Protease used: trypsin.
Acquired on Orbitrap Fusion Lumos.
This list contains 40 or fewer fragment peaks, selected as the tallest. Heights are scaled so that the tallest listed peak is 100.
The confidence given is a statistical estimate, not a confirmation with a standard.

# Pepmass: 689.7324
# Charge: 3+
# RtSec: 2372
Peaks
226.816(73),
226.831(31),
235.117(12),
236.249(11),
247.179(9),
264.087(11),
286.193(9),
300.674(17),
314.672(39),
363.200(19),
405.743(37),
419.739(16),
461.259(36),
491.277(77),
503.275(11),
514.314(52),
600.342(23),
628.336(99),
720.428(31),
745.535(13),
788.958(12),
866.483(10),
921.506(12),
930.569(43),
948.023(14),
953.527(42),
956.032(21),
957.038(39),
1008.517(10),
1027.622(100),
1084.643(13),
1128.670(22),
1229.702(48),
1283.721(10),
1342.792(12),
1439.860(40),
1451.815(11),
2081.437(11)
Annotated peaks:
- 235.117: int. HP
- 314.672: b3++
- 363.200: b4++
- 419.739: b5++
- 461.259: b6-H2O++
- 491.277: b2+
- 514.314: y6++
- 600.342: a3+
- 628.336: b3+
- 720.428: y10++
- 788.958: y11++
- 921.506: b6-H2O+
- 930.569: y5+
- 1027.622: y6+
- 1128.670: y7+
- 1229.702: y8+
- 1342.792: y9+
- 1439.860: y10+
Proposed sequence: [TMTpro]-ADHPLTTPPPK[TMTpro]ER
Confidence: confident
Modifications: a TMTpro tag on the N-terminus and a TMTpro tag on K11 | Chemical formula: C80[13C]14H153N21[15N]4O26 | Share of listed intensity explained: 63% | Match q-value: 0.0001 | Stretches of unproven order: A1-D2, P9-R13